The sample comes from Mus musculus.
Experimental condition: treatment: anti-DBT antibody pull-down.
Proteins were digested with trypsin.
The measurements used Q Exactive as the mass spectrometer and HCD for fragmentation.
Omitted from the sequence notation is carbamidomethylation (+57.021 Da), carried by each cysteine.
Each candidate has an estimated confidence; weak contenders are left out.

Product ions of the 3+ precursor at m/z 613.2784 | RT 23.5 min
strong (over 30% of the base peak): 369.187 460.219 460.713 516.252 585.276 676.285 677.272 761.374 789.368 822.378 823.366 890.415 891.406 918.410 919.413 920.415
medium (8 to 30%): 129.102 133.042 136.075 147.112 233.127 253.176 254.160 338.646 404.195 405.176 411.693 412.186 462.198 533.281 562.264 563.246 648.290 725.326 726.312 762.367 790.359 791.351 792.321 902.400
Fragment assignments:
y9: 920.415
y9++: 460.713
y8: 823.366
b8: 918.410
internal LSWE: 516.252
b7: 789.368
y8++: 412.186
y7: 726.312
y1: 147.112
y9-H2O: 902.400
Peptide call: DSVTLSWEPPLIDGGAK with an iron(III) ion in place of three protons (+52.911 Da) (unlocalised)
Match confidence: 30%
Observed mass: 1836.813 Da